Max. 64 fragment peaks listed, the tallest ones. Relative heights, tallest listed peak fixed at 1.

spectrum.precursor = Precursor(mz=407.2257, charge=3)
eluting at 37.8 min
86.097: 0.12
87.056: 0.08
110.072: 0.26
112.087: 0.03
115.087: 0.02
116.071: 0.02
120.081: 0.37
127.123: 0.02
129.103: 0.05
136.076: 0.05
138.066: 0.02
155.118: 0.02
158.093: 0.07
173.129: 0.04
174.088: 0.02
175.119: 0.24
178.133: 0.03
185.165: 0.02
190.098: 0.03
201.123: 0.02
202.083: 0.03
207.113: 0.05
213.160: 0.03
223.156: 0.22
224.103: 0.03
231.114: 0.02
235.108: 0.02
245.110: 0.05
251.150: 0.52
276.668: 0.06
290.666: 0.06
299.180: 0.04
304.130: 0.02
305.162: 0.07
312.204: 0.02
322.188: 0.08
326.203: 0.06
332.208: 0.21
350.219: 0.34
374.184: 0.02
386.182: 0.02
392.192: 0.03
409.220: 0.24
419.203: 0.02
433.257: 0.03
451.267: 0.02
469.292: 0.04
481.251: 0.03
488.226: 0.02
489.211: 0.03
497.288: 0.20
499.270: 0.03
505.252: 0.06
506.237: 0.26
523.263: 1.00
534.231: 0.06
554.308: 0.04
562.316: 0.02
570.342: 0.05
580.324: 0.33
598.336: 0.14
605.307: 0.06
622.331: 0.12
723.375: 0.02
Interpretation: HLVFTVNSFR
Conf.: 0.99
Formula: C57H86N16O14
Theoretical neutral mass: 1218.6509 Da
Precursor mass error: +3.5 ppm
Backbone bonds with an ion: 8 of 9
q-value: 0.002
Observed mass: 1218.655 Da
Specificity: one end was not made by the enzyme
Order taken from the database: H1-L2
What each peak is:
86.097: 0.12 imm. L/I
87.056: 0.08 imm. N
110.072: 0.26 imm. H
112.087: 0.03 imm. R-NH3
115.087: 0.02 n/a
116.071: 0.02 n/a
120.081: 0.37 imm. F
127.123: 0.02 n/a
129.103: 0.05 n/a
136.076: 0.05 n/a
138.066: 0.02 n/a
155.118: 0.02 n/a
158.093: 0.07 y1-NH3
173.129: 0.04 int. TV-CO
174.088: 0.02 int. NS-CO
175.119: 0.24 y1
178.133: 0.03 n/a
185.165: 0.02 int. LV-CO
190.098: 0.03 n/a
201.123: 0.02 int. TV
202.083: 0.03 int. NS
207.113: 0.05 int. SF-CO
213.160: 0.03 int. LV
223.156: 0.22 a2
224.103: 0.03 n/a
231.114: 0.02 n/a
235.108: 0.02 int. SF
245.110: 0.05 n/a
251.150: 0.52 b2
276.668: 0.06 n/a
290.666: 0.06 b5-H2O^2+
299.180: 0.04 n/a
304.130: 0.02 n/a
305.162: 0.07 y2-NH3
312.204: 0.02 n/a
322.188: 0.08 y2
326.203: 0.06 n/a
332.208: 0.21 b3-H2O
350.219: 0.34 b3
374.184: 0.02 n/a
386.182: 0.02 n/a
392.192: 0.03 y3-NH3
409.220: 0.24 y3
419.203: 0.02 n/a
433.257: 0.03 n/a
451.267: 0.02 n/a
469.292: 0.04 a4
481.251: 0.03 n/a
488.226: 0.02 n/a
489.211: 0.03 n/a
497.288: 0.20 b4
499.270: 0.03 n/a
505.252: 0.06 y4-H2O
506.237: 0.26 y4-NH3
523.263: 1.00 y4
534.231: 0.06 n/a
554.308: 0.04 n/a
562.316: 0.02 n/a
570.342: 0.05 a5
580.324: 0.33 b5-H2O
598.336: 0.14 b5
605.307: 0.06 y5-NH3
622.331: 0.12 y5
723.375: 0.02 y6

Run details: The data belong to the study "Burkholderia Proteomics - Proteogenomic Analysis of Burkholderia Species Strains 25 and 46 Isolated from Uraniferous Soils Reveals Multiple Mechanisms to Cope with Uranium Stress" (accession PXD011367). Species: Burkholderia sp. H5.7(2011). Sample conditions: strain: SRS-46; genome: SAMN08567954; material: cells; treatment: uranyl nitrate; dose: 1000 µM uranium; time: 1 day; medium: 4 M medium with 0.04% yeast extract. The protease used was trypsin. Instrument | Q Exactive.